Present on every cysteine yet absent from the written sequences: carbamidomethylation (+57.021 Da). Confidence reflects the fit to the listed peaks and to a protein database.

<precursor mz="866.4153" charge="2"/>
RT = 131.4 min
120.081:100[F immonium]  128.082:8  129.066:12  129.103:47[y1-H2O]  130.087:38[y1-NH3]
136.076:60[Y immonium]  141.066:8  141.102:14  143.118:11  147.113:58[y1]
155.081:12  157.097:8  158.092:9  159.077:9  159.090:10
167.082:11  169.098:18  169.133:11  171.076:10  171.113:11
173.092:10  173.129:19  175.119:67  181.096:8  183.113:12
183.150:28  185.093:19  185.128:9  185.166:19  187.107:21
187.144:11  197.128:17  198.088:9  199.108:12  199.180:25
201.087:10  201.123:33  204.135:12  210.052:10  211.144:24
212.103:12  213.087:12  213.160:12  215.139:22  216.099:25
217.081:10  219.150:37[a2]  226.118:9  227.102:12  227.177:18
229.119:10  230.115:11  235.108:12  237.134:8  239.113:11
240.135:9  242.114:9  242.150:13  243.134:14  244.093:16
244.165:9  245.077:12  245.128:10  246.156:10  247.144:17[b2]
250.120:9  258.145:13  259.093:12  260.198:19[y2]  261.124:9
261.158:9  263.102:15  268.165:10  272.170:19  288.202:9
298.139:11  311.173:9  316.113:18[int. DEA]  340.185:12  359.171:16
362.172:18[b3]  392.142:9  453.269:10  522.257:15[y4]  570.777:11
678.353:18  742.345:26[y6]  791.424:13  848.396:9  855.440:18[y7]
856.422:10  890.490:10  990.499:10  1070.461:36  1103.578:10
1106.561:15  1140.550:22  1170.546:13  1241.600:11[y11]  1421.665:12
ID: VFDEASEVLGYDM[+15.9949]LK [high, 99%]
Mods: oxidation on M13 | Elemental formula: C77H118N16O27S | Error: +5.0 ppm | Matched intensity: 29% | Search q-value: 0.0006 | Organism: Caenorhabditis elegans | Precursor neutral mass: 1730.816 Da | Order taken from the database: V1-F2, A5-V8, G10-Y11, D12-M13

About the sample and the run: The study covers Caenorhabditis elegans and Homo sapiens. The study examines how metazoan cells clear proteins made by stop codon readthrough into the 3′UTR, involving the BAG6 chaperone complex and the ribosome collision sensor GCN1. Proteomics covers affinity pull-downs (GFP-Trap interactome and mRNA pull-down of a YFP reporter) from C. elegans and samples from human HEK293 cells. Digested with trypsin. Fragment spectra were generated by HCD and measured on Q Exactive HF.